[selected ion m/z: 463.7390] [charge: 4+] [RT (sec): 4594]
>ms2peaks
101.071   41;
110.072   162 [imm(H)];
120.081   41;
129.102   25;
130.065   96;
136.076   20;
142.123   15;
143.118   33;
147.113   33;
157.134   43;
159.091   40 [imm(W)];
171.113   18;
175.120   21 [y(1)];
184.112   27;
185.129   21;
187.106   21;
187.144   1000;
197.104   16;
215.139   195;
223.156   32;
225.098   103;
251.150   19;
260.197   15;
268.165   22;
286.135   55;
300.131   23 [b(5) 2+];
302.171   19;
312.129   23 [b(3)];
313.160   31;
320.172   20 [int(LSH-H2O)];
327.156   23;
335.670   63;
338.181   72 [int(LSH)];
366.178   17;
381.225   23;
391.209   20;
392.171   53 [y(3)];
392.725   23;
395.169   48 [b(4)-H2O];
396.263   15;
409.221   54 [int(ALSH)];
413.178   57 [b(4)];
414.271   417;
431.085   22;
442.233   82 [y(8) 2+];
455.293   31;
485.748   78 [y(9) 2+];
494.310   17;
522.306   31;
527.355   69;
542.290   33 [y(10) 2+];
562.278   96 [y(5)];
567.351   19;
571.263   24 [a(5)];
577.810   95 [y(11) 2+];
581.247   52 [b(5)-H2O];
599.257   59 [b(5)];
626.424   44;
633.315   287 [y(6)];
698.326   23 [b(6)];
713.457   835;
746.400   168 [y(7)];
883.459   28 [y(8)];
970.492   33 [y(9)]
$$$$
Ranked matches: {"SSHTWVALSHIAGLCNR": "99%"}
Elemental formula: C80H126N26O23S
Mass error: +3.2 ppm
Intensity explained: 31%
Bond coverage: 12 of 16
Protein match: Sodium/potassium-transporting ATPase subunit alpha-3 (Atp1a3, Q6PIC6)
Location: 404-420
Species: Mus musculus
Observed mass: 1850.927 Da
Likely interfering peptide: TISVIPGLK (2+, m/z 464.30): 147.113 [y(1)], 215.139 [b(2)], 260.197 [y(2)], 302.171 [b(3)], 414.271 [y(4)], 527.355 [y(5)], 626.424 [y(6)], 713.457 [y(7)]

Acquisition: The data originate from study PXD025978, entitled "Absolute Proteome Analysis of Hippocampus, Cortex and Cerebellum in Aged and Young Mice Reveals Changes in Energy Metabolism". The sample analysed here came from Mus musculus. The sample: strain: C57BL/10J; extract: SDS lysate, MED FASP LysC and trypsin digest. Protease used: trypsin. Instrument and fragmentation method: Q Exactive HF, HCD.